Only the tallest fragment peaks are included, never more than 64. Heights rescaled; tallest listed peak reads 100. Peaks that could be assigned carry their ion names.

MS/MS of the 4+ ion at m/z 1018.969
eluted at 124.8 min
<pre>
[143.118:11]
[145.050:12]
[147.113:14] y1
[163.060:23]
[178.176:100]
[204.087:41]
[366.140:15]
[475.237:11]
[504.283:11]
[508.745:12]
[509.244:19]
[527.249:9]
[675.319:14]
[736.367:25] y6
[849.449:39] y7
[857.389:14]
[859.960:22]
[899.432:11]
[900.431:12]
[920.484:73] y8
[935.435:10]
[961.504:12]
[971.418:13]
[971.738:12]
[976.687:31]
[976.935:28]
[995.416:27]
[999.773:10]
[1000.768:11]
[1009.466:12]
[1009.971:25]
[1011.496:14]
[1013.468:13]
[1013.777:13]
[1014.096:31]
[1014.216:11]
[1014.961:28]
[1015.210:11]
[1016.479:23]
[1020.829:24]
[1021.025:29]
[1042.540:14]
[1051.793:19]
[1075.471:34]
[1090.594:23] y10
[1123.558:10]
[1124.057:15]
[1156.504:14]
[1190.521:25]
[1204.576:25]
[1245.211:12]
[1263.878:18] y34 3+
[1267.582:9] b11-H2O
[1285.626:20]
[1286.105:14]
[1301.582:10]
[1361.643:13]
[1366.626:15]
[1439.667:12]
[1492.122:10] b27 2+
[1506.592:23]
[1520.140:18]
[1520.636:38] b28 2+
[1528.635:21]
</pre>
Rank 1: ILGYT(ph)EDQVVSC(cam)DFNSNSHSSTFDAGAGIALNDNFVK
Probability correct: 15%
Other candidates: ILGY(ph)TEDQVVSC(cam)DFNSNSHSSTFDAGAGIALNDNFVK, probability 10%; ILGYTEDQVVS(ph)C(cam)DFNSNSHSSTFDAGAGIALNDNFVK, probability 10%; ILGYTEDQVVSC(cam)DFNS(ph)NSHSSTFDAGAGIALNDNFVK, probability 5%
Same sequence; the site is what is uncertain.
Neutral mass: 4071.847 Da

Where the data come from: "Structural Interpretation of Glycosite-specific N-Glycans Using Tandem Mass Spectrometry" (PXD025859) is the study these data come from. Recorded for this sample: organism: Mus musculus; material: brain; treatment: untreated; extract: MAX glycopeptide enrichment. Digestion was done with trypsin. Instrument: Orbitrap Fusion Lumos (fragmentation by HCD).